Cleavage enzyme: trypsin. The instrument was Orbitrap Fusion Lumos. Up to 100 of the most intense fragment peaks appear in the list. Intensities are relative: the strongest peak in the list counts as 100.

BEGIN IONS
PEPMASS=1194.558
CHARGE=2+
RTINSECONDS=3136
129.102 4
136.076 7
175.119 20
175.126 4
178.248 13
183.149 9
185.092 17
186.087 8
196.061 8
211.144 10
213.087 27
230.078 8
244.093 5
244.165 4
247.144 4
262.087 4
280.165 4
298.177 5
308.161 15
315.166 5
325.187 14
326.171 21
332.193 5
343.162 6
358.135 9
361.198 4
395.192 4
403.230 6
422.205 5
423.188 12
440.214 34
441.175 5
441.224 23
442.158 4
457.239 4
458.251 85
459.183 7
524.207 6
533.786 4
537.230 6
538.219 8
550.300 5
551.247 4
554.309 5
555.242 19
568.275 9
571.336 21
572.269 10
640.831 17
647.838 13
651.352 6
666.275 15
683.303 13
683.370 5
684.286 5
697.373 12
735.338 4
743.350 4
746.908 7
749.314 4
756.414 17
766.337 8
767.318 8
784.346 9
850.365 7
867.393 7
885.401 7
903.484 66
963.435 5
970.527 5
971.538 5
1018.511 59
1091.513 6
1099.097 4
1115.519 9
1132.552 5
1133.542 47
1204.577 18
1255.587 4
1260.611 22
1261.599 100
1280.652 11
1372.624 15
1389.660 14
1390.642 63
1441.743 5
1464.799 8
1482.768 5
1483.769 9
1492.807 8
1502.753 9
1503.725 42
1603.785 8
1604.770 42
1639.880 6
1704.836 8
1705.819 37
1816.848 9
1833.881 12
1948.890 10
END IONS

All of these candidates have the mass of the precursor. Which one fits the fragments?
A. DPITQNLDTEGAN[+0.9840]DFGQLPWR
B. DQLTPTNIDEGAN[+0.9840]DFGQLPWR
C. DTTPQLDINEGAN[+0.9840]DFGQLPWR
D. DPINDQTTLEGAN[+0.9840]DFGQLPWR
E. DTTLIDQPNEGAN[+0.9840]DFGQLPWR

Answer: D

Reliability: 99%
Peak labels: y1 (175.119), int. PI-CO (183.149), a2 (185.092), int. GQ (186.087), int. PI (211.144), b2 (213.087), int. ND (230.078), int. DQ (244.093), a3 (298.177), b3-H2O (308.161), int. PIN (325.187), b3 (326.171), int. IND (343.162), int. NDQ (358.135), y2 (361.198), b4-H2O (422.205), b4-NH3 (423.188), b4 (440.214), y3-NH3 (441.224), y3 (458.251), int. NDQT (459.183), b5-H2O (537.230), b5-NH3 (538.219), y4-NH3 (554.309), b5 (555.242), int. PINDQ (568.275), y4 (571.336), b6-NH3 (666.275), b6 (683.303), y6 (756.414), b7-H2O (766.337), b7-NH3 (767.318), b7 (784.346), b8-H2O (867.393), b8 (885.401), y7 (903.484), y8 (1018.511), y9-H2O (1115.519), y9 (1133.542), y10 (1204.577), b12 (1255.587), y11 (1261.599), y12-H2O (1372.624), y12 (1390.642), y13 (1503.725), y14 (1604.770), y15 (1705.819), y16-NH3 (1816.848), y16 (1833.881), y17 (1948.890)